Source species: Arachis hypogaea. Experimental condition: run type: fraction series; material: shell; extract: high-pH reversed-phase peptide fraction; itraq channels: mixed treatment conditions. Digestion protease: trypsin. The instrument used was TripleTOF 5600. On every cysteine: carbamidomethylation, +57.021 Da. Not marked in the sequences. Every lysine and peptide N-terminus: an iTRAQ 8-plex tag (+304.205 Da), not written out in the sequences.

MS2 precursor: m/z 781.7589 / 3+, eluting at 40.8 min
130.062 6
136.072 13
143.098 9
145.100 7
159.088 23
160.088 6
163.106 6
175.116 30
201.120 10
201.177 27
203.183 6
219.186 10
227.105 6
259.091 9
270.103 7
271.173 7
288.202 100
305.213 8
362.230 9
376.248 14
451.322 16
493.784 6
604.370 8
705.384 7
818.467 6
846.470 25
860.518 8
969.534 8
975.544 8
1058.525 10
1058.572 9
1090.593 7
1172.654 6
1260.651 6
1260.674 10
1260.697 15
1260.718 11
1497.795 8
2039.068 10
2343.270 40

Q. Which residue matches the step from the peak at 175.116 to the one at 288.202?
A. Observed 113.086, residue mass 113.084, matched to leucine or isoleucine (L/I).

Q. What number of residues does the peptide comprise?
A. It contains 17 residues.

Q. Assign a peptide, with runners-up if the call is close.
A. AIDRPEWLPDGWTVDIR
Confidence in the match: 0.99
Alternatives: none

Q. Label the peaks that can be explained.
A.
y1	175.12
y2-NH3	271.17
y2	288.20
whole tag	305.21
b1	376.25
b6 2+	493.78
b3	604.37
b6-NH3	969.53
y9	1058.53
b7	1172.65
b10	1497.80

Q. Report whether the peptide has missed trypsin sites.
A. The peptide contains none.

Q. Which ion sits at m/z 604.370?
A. mz=604.370; ion=b3; description=the first 3 residues (AID), charge 1+

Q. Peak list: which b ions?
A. b1, b3, b6, b7 and b10.

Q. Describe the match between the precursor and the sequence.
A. We calculate m/z 781.7515, so the error is +9.5 ppm.